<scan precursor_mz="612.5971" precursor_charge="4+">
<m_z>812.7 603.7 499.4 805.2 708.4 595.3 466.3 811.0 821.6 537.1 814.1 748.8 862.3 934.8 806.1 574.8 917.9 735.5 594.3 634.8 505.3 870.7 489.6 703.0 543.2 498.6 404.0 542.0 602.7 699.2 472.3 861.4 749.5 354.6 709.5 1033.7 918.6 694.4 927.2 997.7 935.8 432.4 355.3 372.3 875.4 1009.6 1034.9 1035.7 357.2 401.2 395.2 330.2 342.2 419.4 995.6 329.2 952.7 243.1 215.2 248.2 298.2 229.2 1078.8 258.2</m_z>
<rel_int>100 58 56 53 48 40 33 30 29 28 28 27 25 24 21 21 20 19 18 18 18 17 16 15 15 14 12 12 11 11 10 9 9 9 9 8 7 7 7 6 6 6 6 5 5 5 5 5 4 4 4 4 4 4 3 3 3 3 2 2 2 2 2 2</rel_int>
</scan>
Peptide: QDQNKPLPVEHQVLIIYALTK (99%)
PTMs: none; Elemental formula: C112H183N29O32; Monoisotopic mass: 2446.3584 Da; Mass error: +0.4 ppm; Intensity explained: 46%; Bonds covered: 10 of 20; Species: Staphylococcus aureus; Measured neutral mass: 2446.359 Da; Residues whose order the peaks leave open: Q1-D2, N4-L7, P8-Q12, A18-L19, T20-K21
Ion assignments: 248.2 [y2+]; 432.4 [y4+]; 595.3 [y5+]; 298.2 [y5++]; 708.4 [y6+]; 821.6 [y7+]; 934.8 [y8+]; 1033.7 [y9+]; 812.7 [y14++]; 735.5 [y19+++]; 372.3 [b3+]; 814.1 [b14++]; 543.2 [b14+++]; 870.7 [b15++]; 927.2 [b16++]; 694.4 [b6-NH3+]; 634.8 [b11-H2O++]; 805.2 [b14-H2O++]; 917.9 [y16++ or b16-H2O++]; 709.5 [y6+ isotope]; 935.8 [y8+ isotope]

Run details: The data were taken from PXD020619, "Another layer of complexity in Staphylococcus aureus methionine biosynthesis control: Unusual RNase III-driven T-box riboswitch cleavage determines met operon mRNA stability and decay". Biological source: Staphylococcus aureus subsp. aureus str. Newman. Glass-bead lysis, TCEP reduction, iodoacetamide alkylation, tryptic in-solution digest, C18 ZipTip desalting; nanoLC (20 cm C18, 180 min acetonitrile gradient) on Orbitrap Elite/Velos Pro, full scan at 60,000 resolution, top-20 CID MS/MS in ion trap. Sample details: strain: Newman; material: cells; medium: chemically defined medium without methionine; treatment: methionine addition after methionine deprivation; dose: 10 mM methionine. Peptides were produced with trypsin as the protease. Fragments were measured at unit resolution, so match them within 0.5 m/z.